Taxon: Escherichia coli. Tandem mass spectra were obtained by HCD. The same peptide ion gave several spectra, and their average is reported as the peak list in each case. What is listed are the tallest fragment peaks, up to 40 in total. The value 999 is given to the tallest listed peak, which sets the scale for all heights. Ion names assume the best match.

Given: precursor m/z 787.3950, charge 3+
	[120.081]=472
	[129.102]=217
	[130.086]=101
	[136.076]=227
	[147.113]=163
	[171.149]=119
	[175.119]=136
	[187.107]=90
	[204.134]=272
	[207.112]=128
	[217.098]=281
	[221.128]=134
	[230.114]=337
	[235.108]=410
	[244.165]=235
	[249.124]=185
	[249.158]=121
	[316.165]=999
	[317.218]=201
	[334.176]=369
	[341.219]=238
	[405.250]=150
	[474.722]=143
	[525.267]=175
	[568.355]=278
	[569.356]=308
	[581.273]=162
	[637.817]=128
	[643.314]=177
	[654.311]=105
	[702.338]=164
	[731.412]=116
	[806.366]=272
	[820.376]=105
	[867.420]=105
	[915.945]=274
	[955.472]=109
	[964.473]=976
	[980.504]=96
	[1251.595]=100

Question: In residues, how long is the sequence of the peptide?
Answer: The peptide is 21 residues long.

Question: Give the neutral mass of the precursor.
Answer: 2359.163 Da, the result of (m/z minus 1.00728) times 3.

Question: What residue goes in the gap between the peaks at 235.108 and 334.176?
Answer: The residue mass of valine (V) is 99.068, which matches the gap of 99.068.

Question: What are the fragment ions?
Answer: 120.081 immonium F, 129.102 y1-H2O, 130.086 y1-NH3, 136.076 immonium Y, 147.113 y1, 187.107 y2-NH3, 204.134 y2, 207.112 a2, 217.098 b2-H2O, 235.108 b2, 316.165 b3-H2O, 317.218 y3, 334.176 b3, 525.267 y4, 654.311 y5, 867.420 y15++, 915.945 y16++, 955.472 y17-H2O++, 964.473 y17++, 980.504 y8

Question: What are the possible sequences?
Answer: {"FSVVPPGTGIC(cam)HQVNLEY(no2)LGK": "99%"}

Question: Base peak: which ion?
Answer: m/z 316.165 is b3-H2O: the first 3 residues (FSV), charge 1+ after loss of water.

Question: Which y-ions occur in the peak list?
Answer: y1, y2, y3, y4, y5, y8, y15, y16 and y17.

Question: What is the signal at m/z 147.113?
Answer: The peak at m/z 147.113 belongs to y1, i.e. the last residue (K), charge 1+.

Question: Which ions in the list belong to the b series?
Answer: b2 and b3.